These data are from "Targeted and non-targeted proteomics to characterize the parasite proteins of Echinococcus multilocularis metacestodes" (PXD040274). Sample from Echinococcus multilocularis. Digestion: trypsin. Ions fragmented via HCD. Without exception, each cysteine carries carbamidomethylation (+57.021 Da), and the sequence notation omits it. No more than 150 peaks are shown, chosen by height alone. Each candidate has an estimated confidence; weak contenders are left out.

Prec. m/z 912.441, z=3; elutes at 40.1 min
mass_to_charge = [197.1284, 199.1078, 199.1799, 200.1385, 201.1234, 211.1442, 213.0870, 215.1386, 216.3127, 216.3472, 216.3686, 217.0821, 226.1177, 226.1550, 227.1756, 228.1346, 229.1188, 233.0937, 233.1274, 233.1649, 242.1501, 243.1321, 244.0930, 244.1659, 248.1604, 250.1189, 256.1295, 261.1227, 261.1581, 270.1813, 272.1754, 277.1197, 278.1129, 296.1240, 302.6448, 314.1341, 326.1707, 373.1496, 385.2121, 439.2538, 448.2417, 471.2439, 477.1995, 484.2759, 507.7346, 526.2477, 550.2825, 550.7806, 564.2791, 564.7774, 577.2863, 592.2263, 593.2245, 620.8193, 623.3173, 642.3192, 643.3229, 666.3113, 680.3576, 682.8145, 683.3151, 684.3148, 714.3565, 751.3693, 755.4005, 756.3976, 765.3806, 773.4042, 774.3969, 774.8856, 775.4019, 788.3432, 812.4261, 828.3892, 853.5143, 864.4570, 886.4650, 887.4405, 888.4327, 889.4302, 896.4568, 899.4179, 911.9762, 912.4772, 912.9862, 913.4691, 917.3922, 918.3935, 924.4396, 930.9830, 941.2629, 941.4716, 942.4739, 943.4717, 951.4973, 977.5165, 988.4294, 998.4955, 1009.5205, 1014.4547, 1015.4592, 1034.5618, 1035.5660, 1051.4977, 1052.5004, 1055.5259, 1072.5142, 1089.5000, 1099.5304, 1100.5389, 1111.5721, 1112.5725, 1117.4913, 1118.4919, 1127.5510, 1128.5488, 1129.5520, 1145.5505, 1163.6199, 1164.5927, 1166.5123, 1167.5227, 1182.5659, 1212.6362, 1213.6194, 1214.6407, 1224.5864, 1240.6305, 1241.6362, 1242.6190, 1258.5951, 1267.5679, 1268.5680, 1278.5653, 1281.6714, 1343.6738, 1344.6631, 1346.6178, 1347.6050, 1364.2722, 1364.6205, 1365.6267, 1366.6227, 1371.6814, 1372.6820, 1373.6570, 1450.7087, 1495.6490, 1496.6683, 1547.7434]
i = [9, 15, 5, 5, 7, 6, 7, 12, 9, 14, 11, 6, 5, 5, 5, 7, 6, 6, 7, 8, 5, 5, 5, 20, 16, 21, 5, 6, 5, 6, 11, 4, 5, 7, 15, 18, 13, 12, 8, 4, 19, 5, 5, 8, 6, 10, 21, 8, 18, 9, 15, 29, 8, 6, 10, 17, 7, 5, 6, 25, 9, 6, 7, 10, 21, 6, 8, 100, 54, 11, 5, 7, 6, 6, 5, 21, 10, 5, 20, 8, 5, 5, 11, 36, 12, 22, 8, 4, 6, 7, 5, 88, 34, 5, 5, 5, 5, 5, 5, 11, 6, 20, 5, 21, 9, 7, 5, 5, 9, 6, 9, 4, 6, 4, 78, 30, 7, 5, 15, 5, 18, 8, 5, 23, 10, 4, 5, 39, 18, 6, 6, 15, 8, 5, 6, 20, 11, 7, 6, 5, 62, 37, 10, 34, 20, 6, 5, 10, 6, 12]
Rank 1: LDRQEIGEWIMPTDYDPVEAETK, highly likely
PTMs: none
Elemental formula: C120H183N29O42S
Share of listed intensity explained: 60%
Bond coverage: 17 of 22
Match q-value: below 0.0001
Organism: Echinococcus multilocularis
Observed mass: 2734.301 Da
Residues whose order the peaks leave open: L1-D2, Q4-E5, P17-V18, A20-E21, T22-K23
Peaks accounted for: 197.1284 -> PV internal; 199.1078 -> PT internal; 201.1234 -> a2; 213.0870 -> DP internal; 215.1386 -> EI-CO internal; 217.0821 -> TD internal; 229.1188 -> b2; 243.1321 -> EI internal; 248.1604 -> y2; 296.1240 -> PTD-H2O internal; 314.1341 -> PTD internal; 326.1707 -> PVE internal; 373.1496 -> GEW internal; 385.2121 -> b3; 448.2417 -> y4; 471.2439 -> b8^2; 477.1995 -> PTDY internal; 526.2477 -> y9^2; 564.2791 -> b9^2; 564.7774 -> b9^2 M+1; 577.2863 -> y5; 592.2263 -> PTDYD internal; 593.2245 -> PTDYD internal M+1; 620.8193 -> b10^2; 642.3192 -> b5; 643.3229 -> b5 M+1; 682.8145 -> y12^2; 683.3151 -> y12^2 M+1; 755.4005 -> b6; 756.3976 -> b6 M+1; 773.4042 -> y7; 812.4261 -> b7; 888.4327 -> y8; 889.4302 -> y8 M+1; 913.4691 -> a8; 924.4396 -> b15^2; 941.4716 -> b8; 942.4739 -> b8 M+1; 943.4717 -> b8 M+2; 1051.4977 -> y9; 1052.5004 -> y9 M+1; 1127.5510 -> b9; 1128.5488 -> b9 M+1; 1129.5520 -> b9 M+2; 1166.5123 -> y10; 1167.5227 -> y10 M+1; 1212.6362 -> a10; 1240.6305 -> b10; 1241.6362 -> b10 M+1; 1267.5679 -> y11; 1268.5680 -> y11 M+1; 1343.6738 -> a11; 1346.6178 -> y12-H2O; 1347.6050 -> y12-NH3; 1364.6205 -> y12; 1365.6267 -> y12 M+1; 1366.6227 -> y12 M+2; 1371.6814 -> b11; 1372.6820 -> b11 M+1; 1450.7087 -> b12-H2O; 1495.6490 -> y13